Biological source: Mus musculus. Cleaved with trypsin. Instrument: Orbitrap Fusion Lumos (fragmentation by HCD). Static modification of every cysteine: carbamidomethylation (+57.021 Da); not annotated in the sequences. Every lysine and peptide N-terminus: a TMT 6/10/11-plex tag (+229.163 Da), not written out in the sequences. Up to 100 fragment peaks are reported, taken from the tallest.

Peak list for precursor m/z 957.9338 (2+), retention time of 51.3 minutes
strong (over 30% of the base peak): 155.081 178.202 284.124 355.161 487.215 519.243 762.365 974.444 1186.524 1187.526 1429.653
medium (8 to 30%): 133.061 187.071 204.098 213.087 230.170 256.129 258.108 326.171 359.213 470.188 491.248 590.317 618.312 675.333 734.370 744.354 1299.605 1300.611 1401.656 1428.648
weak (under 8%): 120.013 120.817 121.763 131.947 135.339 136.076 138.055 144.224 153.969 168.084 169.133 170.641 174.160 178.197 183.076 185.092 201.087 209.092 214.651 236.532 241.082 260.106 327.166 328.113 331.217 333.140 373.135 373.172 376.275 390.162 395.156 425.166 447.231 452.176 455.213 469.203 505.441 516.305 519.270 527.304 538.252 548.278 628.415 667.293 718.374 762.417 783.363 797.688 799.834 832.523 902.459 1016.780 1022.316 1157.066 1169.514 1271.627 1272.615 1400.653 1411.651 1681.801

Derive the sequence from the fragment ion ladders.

The precursor m/z of 957.9338 at charge 2+ translates to a neutral mass of 1913.853 Da.

The y ions, taken from the C-terminus, build up from water plus a proton (19.018):
y1 133.061: +114.043 = N
y2 204.098: +71.037 = A
y3 333.140: +129.042 = E
y4 390.162: +57.022 = G
y5 487.215: +97.053 = P
From the last y ion up to MH+: 1427.65 = residues left unassigned

We read the b series from the N-terminus, starting from a proton (1.007):
b1 359.213: +358.206 = E with the terminal +229.16
b2 519.243: +160.030 = C(+57.02)
b3 618.312: +99.069 = V
b4 675.333: +57.021 = G
b5 762.365: +87.032 = S
b7 974.444: +212.079 = possibly D + P
b9 1186.524: +212.080 = possibly D + P
b10 1299.605: +113.081 = L/I
b11 1428.648: +129.043 = E

Combined: ECVGS[212.079 Da][212.080 Da]LEPGEAN. These steps give only the mass of each gap. I and L are not distinguished.

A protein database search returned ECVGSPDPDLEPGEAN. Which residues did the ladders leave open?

- PD: calculated 212.080, observed 212.079
- PD: calculated 212.080, observed 212.080
Its calculated mass is 1913.852 Da, and the precursor gives 1913.853.

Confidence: 0.99
Assignments: y1 (133.061), internal-PG (155.081), internal-EA-H2O (183.076), internal-SP (185.092), y2-NH3 (187.071), internal-EA (201.087), y2 (204.098), internal-PD (213.087), tag ion (230.170), internal-GEA (258.108), internal-CV (260.106), internal-EPG (284.124), internal-PDL (326.171), internal-DPD (328.113), a1 (331.217), y3 (333.140), internal-PGEA (355.161), b1 (359.213), y4-NH3 (373.135), y4 (390.162), internal-PDPD (425.166), internal-PDLE (455.213), y5-H2O (469.203), y5-NH3 (470.188), y5 (487.215), a2 (491.248), b2 (519.243), internal-PDPDL (538.252), a3 (590.317), b3 (618.312), internal-PDPDLE (667.293), b4 (675.333), a5 (734.370), b5-H2O (744.354), b5 (762.365), b7 (974.444), b9 (1186.524), b10 (1299.605), a11 (1400.653), a11 iso1 (1401.656), b11 (1428.648)